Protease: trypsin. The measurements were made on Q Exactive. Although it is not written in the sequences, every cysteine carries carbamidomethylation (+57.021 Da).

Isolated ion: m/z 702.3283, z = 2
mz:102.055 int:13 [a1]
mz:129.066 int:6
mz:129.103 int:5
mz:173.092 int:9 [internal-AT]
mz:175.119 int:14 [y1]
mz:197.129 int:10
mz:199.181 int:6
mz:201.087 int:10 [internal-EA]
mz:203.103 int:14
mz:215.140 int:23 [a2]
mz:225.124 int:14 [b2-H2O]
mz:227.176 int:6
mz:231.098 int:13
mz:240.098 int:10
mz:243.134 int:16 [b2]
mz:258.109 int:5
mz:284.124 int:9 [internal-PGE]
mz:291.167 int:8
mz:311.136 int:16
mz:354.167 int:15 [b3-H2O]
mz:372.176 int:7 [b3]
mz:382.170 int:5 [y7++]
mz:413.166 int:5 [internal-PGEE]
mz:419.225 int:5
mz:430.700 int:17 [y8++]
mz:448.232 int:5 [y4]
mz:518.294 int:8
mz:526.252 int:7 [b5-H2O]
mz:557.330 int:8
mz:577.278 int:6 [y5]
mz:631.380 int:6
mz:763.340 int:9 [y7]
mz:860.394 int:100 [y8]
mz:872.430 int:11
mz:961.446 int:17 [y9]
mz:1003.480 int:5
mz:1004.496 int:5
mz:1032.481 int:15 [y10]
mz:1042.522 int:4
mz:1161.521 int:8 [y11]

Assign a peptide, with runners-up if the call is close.
ELEATPGEEMAAR
Conf.: 99%

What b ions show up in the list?
b2 and b3.

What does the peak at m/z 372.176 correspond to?
At m/z 372.176 the ion is b3, which denotes the first 3 residues (ELE), charge 1+.

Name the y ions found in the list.
y1, y4, y5, y7, y8, y9, y10 and y11.

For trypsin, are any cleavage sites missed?
No site was missed.